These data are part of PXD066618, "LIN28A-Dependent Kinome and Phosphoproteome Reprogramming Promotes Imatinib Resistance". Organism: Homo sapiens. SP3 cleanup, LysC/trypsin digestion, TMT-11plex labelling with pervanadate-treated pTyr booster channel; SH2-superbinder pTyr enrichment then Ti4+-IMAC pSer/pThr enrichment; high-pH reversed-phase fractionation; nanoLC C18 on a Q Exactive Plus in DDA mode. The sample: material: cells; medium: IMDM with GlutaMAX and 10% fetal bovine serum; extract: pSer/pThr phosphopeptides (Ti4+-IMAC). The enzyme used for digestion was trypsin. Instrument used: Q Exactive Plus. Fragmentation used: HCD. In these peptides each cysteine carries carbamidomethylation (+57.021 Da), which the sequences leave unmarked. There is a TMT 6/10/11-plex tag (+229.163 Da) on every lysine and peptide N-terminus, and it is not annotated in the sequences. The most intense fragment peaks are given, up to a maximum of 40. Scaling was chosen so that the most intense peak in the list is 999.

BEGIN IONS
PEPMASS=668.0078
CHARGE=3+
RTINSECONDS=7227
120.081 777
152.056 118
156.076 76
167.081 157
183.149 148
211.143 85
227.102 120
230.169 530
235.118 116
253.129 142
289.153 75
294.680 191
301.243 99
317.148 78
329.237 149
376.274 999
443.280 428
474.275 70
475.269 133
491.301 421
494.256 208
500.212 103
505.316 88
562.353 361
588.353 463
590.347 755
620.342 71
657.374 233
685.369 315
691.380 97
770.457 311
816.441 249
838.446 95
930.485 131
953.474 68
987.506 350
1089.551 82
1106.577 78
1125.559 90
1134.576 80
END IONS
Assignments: {"y(1) +K": 376.274, "y(2) +D": 491.301, "y(3) +P": 588.353, "y(3)^2": 294.680, "b(1) +V": 329.237, "b(2) +N": 443.280, "b(3) +F": 590.347, "b(5) +PE": 816.441, "b(6) +N": 930.485, "b(7) +G": 987.506, "b(8) +F": 1134.576, "y(2)-NH3": 474.275, "y(4)-H3PO4": 657.374, "y(5)-H3PO4": 770.457, "a(1)": 301.243, "a(3)": 562.353, "a(8)": 1106.577, "internal PE": 227.102, "F immonium": 120.081, "tag ion": 230.169}
Interpretation: VNFPENGFLS(ph)PDK - 99%
Modified residues: phosphorylation on S10
Molecular formula: C83[13C]8H139N18[15N]2O28P
Explained intensity: 74%
Protein's organism: Homo sapiens
Precursor neutral mass: 2001.002 Da
Order taken from the database: P4-E5, L9-S10